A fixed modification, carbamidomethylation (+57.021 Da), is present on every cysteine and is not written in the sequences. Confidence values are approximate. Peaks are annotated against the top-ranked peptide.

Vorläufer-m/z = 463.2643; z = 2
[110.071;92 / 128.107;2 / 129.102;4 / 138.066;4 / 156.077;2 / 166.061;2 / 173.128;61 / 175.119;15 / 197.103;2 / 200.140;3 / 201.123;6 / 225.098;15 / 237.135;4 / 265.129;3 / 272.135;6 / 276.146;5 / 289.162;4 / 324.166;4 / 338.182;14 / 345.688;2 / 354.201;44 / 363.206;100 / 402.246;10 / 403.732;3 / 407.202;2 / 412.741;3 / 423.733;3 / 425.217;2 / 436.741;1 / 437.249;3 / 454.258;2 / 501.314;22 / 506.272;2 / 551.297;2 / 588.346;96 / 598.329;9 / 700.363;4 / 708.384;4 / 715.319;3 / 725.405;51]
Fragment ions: [(175.12, "y1 +R"), (289.16, "y2 +N"), (402.25, "y3 +I"), (501.31, "y4 +V"), (588.35, "y5 +S"), (725.41, "y6 +H"), (363.21, "y6^2"), (412.74, "y7^2 +V"), (201.12, "b2 +TV"), (338.18, "b3 +H"), (425.22, "b4 +S"), (272.14, "y2-NH3"), (708.38, "y6-NH3"), (354.20, "y6-H2O^2"), (403.73, "y7-H2O^2"), (407.20, "b4-H2O"), (506.27, "b5-H2O"), (173.13, "a2"), (454.26, "precursor-H2O^2"), (197.10, "internal HS-CO"), (225.10, "internal HS"), (237.14, "internal VH"), (324.17, "internal VHS"), (437.25, "internal HSVI"), (110.07, "H immonium")]
Interpretation: TVHSVINR
Posterior probability: 0.70
Not ruled out: TVHSVLNR (0.30)
The I/L forms fit the peaks equally well.

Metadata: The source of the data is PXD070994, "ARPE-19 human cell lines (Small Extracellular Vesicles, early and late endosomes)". The sample was prepared from Homo sapiens. Sample details: strain: ARPE-19; material: late endosomes; genotype: wild type. The digestion used trypsin. MS/MS acquired on Q Exactive HF.